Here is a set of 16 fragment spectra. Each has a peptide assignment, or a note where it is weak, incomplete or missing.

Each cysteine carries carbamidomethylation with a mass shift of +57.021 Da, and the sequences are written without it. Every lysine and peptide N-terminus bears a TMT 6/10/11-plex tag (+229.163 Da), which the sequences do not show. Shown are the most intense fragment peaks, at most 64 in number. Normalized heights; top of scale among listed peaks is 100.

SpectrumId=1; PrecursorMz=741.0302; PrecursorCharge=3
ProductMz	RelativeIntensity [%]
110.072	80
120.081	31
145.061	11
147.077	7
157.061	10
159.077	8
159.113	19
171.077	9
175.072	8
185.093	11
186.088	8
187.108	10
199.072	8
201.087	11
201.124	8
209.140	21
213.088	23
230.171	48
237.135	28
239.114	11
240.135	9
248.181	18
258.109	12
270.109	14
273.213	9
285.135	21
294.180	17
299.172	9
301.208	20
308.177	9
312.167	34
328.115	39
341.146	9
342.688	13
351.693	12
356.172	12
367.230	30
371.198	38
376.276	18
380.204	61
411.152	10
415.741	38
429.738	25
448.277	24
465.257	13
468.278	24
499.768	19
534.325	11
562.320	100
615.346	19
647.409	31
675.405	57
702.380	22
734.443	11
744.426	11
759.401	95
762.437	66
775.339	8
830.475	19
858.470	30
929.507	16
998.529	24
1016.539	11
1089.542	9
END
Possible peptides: unknown
Neutral mass: 2220.069 Da

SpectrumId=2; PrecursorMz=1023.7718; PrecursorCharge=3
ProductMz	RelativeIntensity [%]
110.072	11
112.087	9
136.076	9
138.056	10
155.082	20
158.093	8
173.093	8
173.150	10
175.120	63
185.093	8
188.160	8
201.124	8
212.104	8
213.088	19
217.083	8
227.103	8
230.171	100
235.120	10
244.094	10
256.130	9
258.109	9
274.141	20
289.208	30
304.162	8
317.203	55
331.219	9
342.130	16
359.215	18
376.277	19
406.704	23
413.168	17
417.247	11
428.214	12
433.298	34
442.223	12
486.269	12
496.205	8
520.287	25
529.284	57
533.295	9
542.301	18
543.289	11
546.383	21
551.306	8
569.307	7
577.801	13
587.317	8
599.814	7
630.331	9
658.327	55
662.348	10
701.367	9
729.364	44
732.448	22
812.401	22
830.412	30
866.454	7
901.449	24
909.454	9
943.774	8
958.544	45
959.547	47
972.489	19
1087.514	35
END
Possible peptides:
1) SPDEATAADQES[Phospho]EDDLSASRTS[Phospho]LER (50%)
2) SPDEATAADQESEDDLSAS[Phospho]RTS[Phospho]LER (15%)
3) SPDEATAADQESEDDLS[Phospho]ASRTS[Phospho]LER (10%)
4) SPDEATAADQES[Phospho]EDDLSASRT[Phospho]SLER (5%)
Localization is not certain.
Neutral mass: 3068.294 Da
Annotated peaks (first sequence): [(230.171, "tag ion"), (175.120, "y1"), (529.284, "b3"), (317.203, "b1"), (658.327, "b4"), (729.364, "b5"), (1087.514, "b9"), (830.412, "b6"), (289.208, "a1"), (901.449, "b7"), (812.401, "b6-18"), (972.489, "b8"), (413.168, "int PDEA"), (342.130, "int PDE"), (486.269, "y4-98"), (417.247, "y3"), (112.087, "imm R-17"), (701.367, "a5"), (630.331, "a4"), (258.109, "int AAD"), (587.317, "y5-98"), (551.306, "y10-98^2"), (304.162, "y2"), (158.093, "y1-17")]

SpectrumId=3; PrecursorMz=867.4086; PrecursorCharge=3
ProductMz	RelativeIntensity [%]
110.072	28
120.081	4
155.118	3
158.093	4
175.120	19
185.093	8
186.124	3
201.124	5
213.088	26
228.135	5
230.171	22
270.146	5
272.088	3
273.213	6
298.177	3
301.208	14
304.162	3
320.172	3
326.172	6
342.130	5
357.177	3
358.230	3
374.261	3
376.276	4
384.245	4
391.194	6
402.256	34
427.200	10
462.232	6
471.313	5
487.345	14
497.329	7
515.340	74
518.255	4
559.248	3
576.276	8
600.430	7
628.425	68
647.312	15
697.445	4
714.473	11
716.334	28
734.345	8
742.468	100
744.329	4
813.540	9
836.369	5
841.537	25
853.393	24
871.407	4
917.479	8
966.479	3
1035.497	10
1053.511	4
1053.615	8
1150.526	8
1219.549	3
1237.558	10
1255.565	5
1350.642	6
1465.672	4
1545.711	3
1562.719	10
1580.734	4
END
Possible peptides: not identified
Neutral mass: 2599.204 Da

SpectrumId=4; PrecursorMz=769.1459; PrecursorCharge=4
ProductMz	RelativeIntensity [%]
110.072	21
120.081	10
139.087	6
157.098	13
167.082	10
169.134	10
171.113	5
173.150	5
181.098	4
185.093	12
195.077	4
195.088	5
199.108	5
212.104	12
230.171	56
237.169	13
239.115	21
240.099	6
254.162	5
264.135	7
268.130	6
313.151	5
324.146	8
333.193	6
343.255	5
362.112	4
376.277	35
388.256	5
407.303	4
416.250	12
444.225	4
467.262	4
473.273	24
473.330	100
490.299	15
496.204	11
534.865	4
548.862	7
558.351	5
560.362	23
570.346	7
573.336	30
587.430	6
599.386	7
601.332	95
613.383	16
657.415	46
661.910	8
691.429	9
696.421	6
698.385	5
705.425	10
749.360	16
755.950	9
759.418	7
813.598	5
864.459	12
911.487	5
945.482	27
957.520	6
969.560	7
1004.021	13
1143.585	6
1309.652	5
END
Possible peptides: unidentified
Neutral mass: 3072.554 Da

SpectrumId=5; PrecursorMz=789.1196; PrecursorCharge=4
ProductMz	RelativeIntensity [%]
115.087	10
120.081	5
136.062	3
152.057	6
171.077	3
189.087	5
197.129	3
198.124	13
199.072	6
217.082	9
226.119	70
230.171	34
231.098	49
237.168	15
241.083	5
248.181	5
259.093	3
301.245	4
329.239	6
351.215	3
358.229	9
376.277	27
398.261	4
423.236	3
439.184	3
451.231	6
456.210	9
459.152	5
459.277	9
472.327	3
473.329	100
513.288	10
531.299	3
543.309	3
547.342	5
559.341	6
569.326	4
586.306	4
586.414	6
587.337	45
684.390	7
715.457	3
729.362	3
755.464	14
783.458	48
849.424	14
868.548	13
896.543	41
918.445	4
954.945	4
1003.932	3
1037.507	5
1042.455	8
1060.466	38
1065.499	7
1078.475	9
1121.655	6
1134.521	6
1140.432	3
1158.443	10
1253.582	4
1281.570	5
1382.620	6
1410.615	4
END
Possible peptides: unassigned
Neutral mass: 3152.449 Da

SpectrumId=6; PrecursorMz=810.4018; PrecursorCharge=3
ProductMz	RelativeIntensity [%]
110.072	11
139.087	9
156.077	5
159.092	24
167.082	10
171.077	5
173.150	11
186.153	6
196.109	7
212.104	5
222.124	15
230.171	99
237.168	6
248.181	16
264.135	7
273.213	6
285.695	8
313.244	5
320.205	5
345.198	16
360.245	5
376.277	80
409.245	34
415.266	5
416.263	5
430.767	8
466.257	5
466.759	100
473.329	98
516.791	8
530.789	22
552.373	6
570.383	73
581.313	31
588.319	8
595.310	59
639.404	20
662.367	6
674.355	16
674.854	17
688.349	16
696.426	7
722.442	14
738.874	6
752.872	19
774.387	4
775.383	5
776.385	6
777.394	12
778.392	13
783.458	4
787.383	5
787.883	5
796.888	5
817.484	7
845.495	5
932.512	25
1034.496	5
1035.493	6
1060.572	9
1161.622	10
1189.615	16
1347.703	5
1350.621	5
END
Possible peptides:
1) DKDDQEWESTS[Phospho]PPK (95%)
Chemical formula: C94[13C]12H165N21[15N]3O38P | Calculated monoisotopic mass: 2428.1768 Da | Mass error: +2.8 ppm | Share of listed intensity explained: 71% | Neutral mass: 2428.184 Da
Annotated peaks: [(466.759, "b4^2"), (230.171, "tag ion"), (473.329, "y2"), (376.277, "y1"), (570.383, "y3"), (595.310, "b6^2"), (409.245, "b3^2"), (932.512, "b4"), (159.092, "imm W"), (530.789, "b5^2"), (639.404, "y4-98"), (752.872, "b8^2"), (345.198, "b1"), (688.349, "b7^2"), (1189.615, "b6"), (1161.622, "a6"), (1060.572, "b5"), (285.695, "y3^2"), (588.319, "int KDD"), (817.484, "b3"), (552.373, "y3-18"), (237.168, "y2^2"), (1034.496, "y13-17^2"), (787.883, "b9-18^2 13C"), (787.383, "b9-18^2"), (320.205, "y4-98^2")]

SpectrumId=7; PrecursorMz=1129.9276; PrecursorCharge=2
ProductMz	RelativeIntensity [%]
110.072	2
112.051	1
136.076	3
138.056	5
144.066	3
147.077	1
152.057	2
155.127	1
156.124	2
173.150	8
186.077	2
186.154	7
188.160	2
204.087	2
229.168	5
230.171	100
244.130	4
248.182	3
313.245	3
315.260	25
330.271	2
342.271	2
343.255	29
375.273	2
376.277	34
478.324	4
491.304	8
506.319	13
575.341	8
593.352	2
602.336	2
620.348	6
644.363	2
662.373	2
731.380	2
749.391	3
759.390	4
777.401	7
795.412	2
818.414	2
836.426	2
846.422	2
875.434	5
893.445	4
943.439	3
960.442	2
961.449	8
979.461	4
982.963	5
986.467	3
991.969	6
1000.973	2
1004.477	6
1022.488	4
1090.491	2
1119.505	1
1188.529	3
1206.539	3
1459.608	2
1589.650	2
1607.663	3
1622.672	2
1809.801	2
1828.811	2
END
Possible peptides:
1) IYSS[Phospho]DS[Phospho]DEGS[Phospho]EEDK (75%)
2) IYS[Phospho]SDS[Phospho]DEGS[Phospho]EEDK (15%)
3) IYS[Phospho]S[Phospho]DS[Phospho]DEGSEEDK (10%)
Localization is not certain.
Neutral mass: 2257.841 Da
Annotated peaks (first sequence): [(230.171, "tag ion"), (376.277, "y1"), (343.255, "b1"), (315.260, "a1"), (506.319, "b2"), (491.304, "y2"), (575.341, "b3-18"), (777.401, "b5-98"), (1004.477, "y7-98"), (620.348, "y3"), (875.434, "y6-98"), (478.324, "a2"), (749.391, "y4"), (136.076, "imm Y"), (818.414, "y5-98"), (731.380, "y4-18"), (662.373, "b4-98"), (602.336, "y3-18"), (593.352, "b3"), (1119.505, "y8-98")]

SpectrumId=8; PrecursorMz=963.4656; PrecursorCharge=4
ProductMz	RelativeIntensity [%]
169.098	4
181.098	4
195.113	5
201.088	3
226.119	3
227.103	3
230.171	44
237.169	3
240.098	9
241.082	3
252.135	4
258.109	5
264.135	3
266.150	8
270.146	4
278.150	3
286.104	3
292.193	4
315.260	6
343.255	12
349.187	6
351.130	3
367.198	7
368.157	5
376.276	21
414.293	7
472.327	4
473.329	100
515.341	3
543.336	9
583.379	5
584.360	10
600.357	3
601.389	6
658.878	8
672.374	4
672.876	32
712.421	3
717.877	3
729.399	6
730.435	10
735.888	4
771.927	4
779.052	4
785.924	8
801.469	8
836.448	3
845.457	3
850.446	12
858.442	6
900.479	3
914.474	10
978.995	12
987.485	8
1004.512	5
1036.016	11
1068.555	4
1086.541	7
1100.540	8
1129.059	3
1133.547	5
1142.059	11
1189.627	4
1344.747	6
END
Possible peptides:
1) LAEGEEEKPEEQENET[Phospho]PPATSSEAEQPK (75%)
2) LAEGEEEKPEEQENETPPATS[Phospho]SEAEQPK (10%)
3) LAEGEEEKPEEQENETPPATSS[Phospho]EAEQPK (10%)
Localization is not certain.
Neutral mass: 3849.833 Da
Annotated peaks (first sequence): [(473.329, "y2"), (230.171, "tag ion"), (672.876, "b8^2"), (376.276, "y1"), (850.446, "b11^2"), (978.995, "b13^2"), (343.255, "b1"), (1036.016, "b14^2"), (1142.059, "b16-98^2"), (914.474, "b12^2"), (584.360, "y3-17"), (730.435, "y4"), (543.336, "b3"), (240.098, "int EQ-18"), (266.150, "int PPA"), (801.469, "y5"), (785.924, "b10^2"), (1100.540, "b15^2"), (987.485, "b7"), (414.293, "b2"), (367.198, "int PPAT"), (858.442, "b6"), (315.260, "a1"), (1344.747, "b8"), (601.389, "y3"), (729.399, "b5"), (583.379, "y3-18"), (195.113, "int PP"), (258.109, "int EQ"), (169.098, "int PA"), (252.135, "int PAT-18"), (270.146, "int PAT"), (735.888, "y12^2"), (201.088, "int AE"), (712.421, "y4-18"), (227.103, "int PE"), (237.169, "y2^2"), (226.119, "int QP"), (515.341, "a3"), (600.357, "b4")]

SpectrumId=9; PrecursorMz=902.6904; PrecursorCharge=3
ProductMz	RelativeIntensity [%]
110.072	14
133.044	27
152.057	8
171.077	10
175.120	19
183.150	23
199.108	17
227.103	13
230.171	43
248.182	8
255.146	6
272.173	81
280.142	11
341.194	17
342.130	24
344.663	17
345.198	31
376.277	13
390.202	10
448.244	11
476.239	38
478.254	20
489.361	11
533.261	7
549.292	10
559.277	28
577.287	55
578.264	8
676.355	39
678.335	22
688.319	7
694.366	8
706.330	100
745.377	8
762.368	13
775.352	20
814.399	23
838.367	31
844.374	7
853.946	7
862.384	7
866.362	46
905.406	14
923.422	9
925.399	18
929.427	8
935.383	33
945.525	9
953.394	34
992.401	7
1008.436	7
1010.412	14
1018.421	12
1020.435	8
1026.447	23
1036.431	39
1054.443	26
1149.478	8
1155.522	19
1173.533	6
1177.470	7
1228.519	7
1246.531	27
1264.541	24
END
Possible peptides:
1) DMTECSTPLPEDCS[Phospho]PTHS[Phospho]PR (45%)
2) DMTECST[Phospho]PLPEDCSPTHS[Phospho]PR (45%)
Localization is not certain.
Neutral mass: 2705.049 Da
Annotated peaks (first sequence): [(706.330, "b4"), (272.173, "y2"), (577.287, "b3"), (866.362, "b5"), (230.171, "tag ion"), (676.355, "y6-98"), (1036.431, "b7-18"), (476.239, "b2"), (953.394, "b6"), (935.383, "b6-18"), (345.198, "b1"), (838.367, "a5"), (559.277, "b3-18"), (133.044, "imm C(cam)"), (1054.443, "b7"), (342.130, "int PED"), (1026.447, "a7"), (678.335, "a4"), (478.254, "y4-98"), (175.120, "y1"), (925.399, "a6"), (341.194, "y3-98"), (199.108, "int TP"), (110.072, "imm H"), (227.103, "int PE"), (448.244, "a2"), (549.292, "a3"), (688.319, "b4-18"), (255.146, "y2-17")]

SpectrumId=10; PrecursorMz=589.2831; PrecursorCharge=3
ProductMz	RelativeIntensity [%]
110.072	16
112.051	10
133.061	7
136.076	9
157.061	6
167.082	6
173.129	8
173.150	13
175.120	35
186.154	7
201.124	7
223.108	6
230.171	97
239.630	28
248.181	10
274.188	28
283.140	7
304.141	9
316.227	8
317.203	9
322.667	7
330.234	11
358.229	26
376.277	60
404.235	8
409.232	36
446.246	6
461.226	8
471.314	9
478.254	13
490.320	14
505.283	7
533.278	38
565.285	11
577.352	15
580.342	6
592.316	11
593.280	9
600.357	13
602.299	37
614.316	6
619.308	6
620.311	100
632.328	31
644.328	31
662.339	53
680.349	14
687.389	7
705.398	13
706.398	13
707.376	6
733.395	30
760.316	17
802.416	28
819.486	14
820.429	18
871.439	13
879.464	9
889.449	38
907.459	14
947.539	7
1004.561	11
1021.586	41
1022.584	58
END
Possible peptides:
1) SSESLSSVPSS[Phospho]PHR (98%)
Chemical formula: C67[13C]4H118N20[15N]O29P | Calculated monoisotopic mass: 1764.8246 Da | Mass error: +1.6 ppm | Share of listed intensity explained: 54% | Neutral mass: 1764.827 Da
Annotated peaks: [(620.311, "b4"), (230.171, "tag ion"), (662.339, "y6-98"), (889.449, "b7-18"), (533.278, "b3"), (602.299, "b4-18"), (409.232, "y3"), (175.120, "y1"), (733.395, "b5"), (239.630, "y4-98^2"), (802.416, "b6-18"), (820.429, "b6"), (760.316, "y6"), (110.072, "imm H"), (907.459, "b7"), (478.254, "y4-98"), (705.398, "a5"), (592.316, "a4"), (565.285, "y5-98"), (879.464, "a7"), (317.203, "b1"), (173.129, "int SL-28"), (404.235, "b2"), (201.124, "int SL"), (505.283, "a3")]

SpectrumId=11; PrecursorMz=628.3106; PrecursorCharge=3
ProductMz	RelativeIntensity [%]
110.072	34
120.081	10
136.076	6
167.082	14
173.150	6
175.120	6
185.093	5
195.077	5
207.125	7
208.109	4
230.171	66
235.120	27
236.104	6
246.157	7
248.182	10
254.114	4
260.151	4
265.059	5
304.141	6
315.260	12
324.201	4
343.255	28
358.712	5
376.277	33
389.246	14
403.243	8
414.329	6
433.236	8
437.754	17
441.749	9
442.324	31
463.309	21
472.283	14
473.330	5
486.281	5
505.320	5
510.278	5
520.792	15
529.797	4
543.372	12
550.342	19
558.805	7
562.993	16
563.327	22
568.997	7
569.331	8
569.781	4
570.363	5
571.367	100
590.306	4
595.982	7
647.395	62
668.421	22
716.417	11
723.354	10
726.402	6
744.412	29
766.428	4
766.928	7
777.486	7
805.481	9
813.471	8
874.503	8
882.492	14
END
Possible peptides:
1) LVEPHS[Phospho]PS[Phospho]PSSK (99%)
Chemical formula: C71[13C]8H131N17[15N]2O29P2 | Calculated monoisotopic mass: 1881.9044 Da | Mass error: +2.9 ppm | Share of listed intensity explained: 66% | Neutral mass: 1881.910 Da
Annotated peaks: [(571.367, "b3"), (230.171, "tag ion"), (647.395, "y4"), (110.072, "imm H"), (376.277, "y1"), (442.324, "b2"), (343.255, "b1"), (235.120, "int PH"), (668.421, "b4"), (463.309, "y2"), (550.342, "y3"), (437.754, "b6-98^2"), (167.082, "int PS-18"), (315.260, "a1"), (543.372, "a3"), (716.417, "y5-98"), (805.481, "b5"), (813.471, "y6-98"), (874.503, "b6-98"), (403.243, "b5^2"), (207.125, "int PH-28"), (777.486, "a5"), (414.329, "a2"), (486.281, "b7-98^2"), (185.093, "int PS"), (265.059, "int S[Phospho]P"), (358.712, "y5-98^2"), (324.201, "y4^2"), (569.781, "b8-98^2")]

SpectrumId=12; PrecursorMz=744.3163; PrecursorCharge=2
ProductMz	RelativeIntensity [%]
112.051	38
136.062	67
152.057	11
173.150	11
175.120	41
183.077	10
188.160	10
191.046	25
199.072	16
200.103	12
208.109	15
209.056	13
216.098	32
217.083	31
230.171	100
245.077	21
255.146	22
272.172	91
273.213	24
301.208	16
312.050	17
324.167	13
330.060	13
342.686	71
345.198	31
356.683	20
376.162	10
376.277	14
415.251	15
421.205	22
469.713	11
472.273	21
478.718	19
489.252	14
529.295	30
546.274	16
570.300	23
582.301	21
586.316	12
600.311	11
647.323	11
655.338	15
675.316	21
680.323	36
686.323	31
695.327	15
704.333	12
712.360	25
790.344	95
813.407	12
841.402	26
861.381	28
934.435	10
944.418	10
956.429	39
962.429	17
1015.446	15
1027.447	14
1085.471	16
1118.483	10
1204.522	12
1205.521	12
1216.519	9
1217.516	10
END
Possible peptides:
1) DGSGEDATSS[Phospho]PR (95%)
Chemical formula: C52[13C]4H92N16[15N]O28P | Calculated monoisotopic mass: 1486.6140 Da | Mass error: +2.7 ppm | Share of listed intensity explained: 36% | Neutral mass: 1486.618 Da
Annotated peaks: [(230.171, "tag ion"), (790.344, "b6"), (272.172, "y2"), (175.120, "y1"), (345.198, "b1"), (861.381, "b7"), (255.146, "y2-17"), (675.316, "b5"), (962.429, "b8"), (546.274, "b4"), (695.327, "parent-98^2"), (489.252, "b3"), (600.311, "y6-98"), (647.323, "a5"), (1118.483, "b10-98"), (944.418, "b8-18"), (934.435, "a8")]

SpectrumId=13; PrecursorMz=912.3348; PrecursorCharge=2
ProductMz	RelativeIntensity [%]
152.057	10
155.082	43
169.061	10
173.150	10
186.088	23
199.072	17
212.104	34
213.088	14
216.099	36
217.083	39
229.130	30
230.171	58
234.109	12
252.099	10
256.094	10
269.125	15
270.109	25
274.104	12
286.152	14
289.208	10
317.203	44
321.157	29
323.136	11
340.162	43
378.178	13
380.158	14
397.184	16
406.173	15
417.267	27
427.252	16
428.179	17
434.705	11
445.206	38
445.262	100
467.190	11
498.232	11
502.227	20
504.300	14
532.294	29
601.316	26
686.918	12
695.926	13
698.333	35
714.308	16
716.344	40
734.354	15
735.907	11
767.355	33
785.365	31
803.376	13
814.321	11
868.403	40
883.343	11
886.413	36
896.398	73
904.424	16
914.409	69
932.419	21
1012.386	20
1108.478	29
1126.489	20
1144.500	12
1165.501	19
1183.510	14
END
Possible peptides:
1) SQSS[Phospho]DS[Phospho]EPDGPGGQS (95%)
Chemical formula: C62[13C]4H105N18[15N]O37P2 | Calculated monoisotopic mass: 1822.6499 Da | Mass error: +2.8 ppm | Share of listed intensity explained: 46% | Neutral mass: 1822.655 Da
Annotated peaks: [(445.262, "b2"), (230.171, "tag ion"), (317.203, "b1"), (340.162, "int PGGQ"), (716.344, "b5-98"), (217.083, "y2-17"), (445.206, "y5"), (216.099, "y2-18"), (212.104, "int GPG"), (532.294, "b3"), (417.267, "a2"), (601.316, "b4-98"), (270.109, "int PDG"), (502.227, "y6"), (1012.386, "b7-98"), (428.179, "y5-17"), (427.252, "b2-18"), (714.308, "y8"), (269.125, "int GPGG"), (504.300, "a3"), (234.109, "y2"), (274.104, "y3-17"), (814.321, "b5"), (883.343, "b6-98"), (289.208, "a1")]

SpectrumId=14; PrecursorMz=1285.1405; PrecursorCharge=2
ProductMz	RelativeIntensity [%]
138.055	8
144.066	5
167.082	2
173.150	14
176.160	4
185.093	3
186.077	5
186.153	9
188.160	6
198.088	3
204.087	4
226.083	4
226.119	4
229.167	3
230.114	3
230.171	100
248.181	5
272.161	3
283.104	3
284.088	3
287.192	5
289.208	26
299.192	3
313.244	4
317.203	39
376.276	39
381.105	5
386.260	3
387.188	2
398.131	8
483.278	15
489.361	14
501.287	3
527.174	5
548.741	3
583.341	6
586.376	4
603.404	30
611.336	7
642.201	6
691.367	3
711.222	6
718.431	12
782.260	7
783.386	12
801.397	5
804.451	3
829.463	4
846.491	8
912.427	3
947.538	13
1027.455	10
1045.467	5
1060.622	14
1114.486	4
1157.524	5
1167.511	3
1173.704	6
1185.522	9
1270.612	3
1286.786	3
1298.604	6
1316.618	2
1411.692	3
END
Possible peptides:
1) SPSQGDEDS[Phospho]ALILTQDNLK (90%)
2) SPS[Phospho]QGDEDSALILTQDNLK (10%)
Localization is not certain.
Chemical formula: C100[13C]8H180N25[15N]2O42P | Calculated monoisotopic mass: 2568.2726 Da | Mass error: -2.4 ppm | Share of listed intensity explained: 72% | Neutral mass: 2568.266 Da
Annotated peaks (first sequence): [(230.171, "tag ion"), (376.276, "y1"), (317.203, "b1"), (603.404, "y3"), (289.208, "a1"), (483.278, "b3-18"), (489.361, "y2"), (1060.622, "y7"), (947.538, "y6"), (718.431, "y4"), (783.386, "b6-18"), (1027.455, "b8-18"), (1185.522, "b10-98"), (846.491, "y5"), (611.336, "b4-18"), (1298.604, "b11-98"), (1173.704, "y8"), (801.397, "b6"), (1045.467, "b8"), (1114.486, "b9-98"), (586.376, "y3-17"), (829.463, "y5-17"), (386.260, "a2"), (185.093, "int PS"), (501.287, "b3"), (912.427, "b7-18"), (1286.786, "y9"), (230.114, "int TQ"), (1411.692, "b12-98"), (167.082, "int PS-18")]

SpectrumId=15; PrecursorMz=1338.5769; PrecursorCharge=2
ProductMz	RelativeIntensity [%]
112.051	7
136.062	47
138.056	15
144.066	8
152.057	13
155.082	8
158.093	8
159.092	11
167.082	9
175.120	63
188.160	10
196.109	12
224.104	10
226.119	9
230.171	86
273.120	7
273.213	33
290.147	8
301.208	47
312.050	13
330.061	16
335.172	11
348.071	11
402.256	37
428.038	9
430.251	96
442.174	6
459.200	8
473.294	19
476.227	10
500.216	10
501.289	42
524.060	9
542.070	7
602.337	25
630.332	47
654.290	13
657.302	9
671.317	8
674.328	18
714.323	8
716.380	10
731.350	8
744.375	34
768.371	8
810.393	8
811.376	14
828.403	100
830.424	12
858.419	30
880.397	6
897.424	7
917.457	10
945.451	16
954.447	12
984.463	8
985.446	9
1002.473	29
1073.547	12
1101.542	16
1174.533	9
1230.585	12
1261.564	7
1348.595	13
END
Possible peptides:
1) AEAENNSGVESSGYGS[Phospho]PGPTWDR (99%)
Chemical formula: C106[13C]4H164N30[15N]O45P | Calculated monoisotopic mass: 2675.1340 Da | Mass error: +2.0 ppm | Share of listed intensity explained: 80% | Neutral mass: 2675.139 Da
Annotated peaks: [(828.403, "y7"), (430.251, "b2"), (230.171, "tag ion"), (175.120, "y1"), (630.332, "b4"), (301.208, "b1"), (501.289, "b3"), (402.256, "a2"), (744.375, "b5"), (273.213, "a1"), (858.419, "b6"), (1002.473, "b8"), (602.337, "a4"), (473.294, "a3"), (674.328, "y5"), (1101.542, "b9"), (945.451, "b7"), (811.376, "y7-17"), (1348.595, "y13-98"), (654.290, "int PGPTWD"), (954.447, "y9-98"), (1230.585, "b10"), (1073.547, "a9"), (830.424, "a6"), (159.092, "imm W"), (500.216, "int PTWD"), (716.380, "a5"), (476.227, "y3"), (917.457, "a7"), (1174.533, "y11-98"), (657.302, "y5-17"), (985.446, "b8-17"), (290.147, "y2"), (810.393, "y7-18"), (714.323, "y6-17"), (459.200, "y3-17"), (155.082, "int PG"), (158.093, "y1-17"), (984.463, "b8-18"), (731.350, "y6"), (1261.564, "y12-98"), (897.424, "y8-98"), (273.120, "y2-17")]

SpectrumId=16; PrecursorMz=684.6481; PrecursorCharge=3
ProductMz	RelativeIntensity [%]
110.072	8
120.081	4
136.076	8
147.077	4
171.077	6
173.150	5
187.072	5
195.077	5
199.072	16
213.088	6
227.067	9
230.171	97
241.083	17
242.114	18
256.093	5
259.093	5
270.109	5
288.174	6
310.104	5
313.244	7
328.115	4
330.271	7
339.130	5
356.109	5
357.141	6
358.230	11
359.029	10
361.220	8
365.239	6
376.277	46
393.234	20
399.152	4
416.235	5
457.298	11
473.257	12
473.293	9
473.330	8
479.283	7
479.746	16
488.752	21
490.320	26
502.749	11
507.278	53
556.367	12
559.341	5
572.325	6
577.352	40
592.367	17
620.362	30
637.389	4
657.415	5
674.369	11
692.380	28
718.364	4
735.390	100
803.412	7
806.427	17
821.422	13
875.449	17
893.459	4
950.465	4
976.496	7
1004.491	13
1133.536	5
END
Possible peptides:
1) YNLDAS[Phospho]EEEDSNK (99%)
Chemical formula: C77[13C]8H133N18[15N]2O36P | Calculated monoisotopic mass: 2050.9138 Da | Mass error: +4.2 ppm | Share of listed intensity explained: 68% | Neutral mass: 2050.922 Da
Annotated peaks: [(735.390, "b4"), (230.171, "tag ion"), (507.278, "b2"), (376.277, "y1"), (577.352, "y3"), (620.362, "b3"), (692.380, "y4"), (490.320, "y2"), (393.234, "b1"), (592.367, "a3"), (875.449, "b6-98"), (241.083, "int EE-18"), (806.427, "b5"), (821.422, "y5"), (1004.491, "b7-98"), (674.369, "y4-18"), (473.293, "y2-17"), (136.076, "imm Y"), (803.412, "y5-18"), (479.283, "a2"), (365.239, "a1"), (259.093, "int EE"), (559.341, "y3-18"), (1133.536, "b8-98"), (187.072, "int DA"), (718.364, "b4-17"), (950.465, "y6")]

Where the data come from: The sample derives from Mus musculus.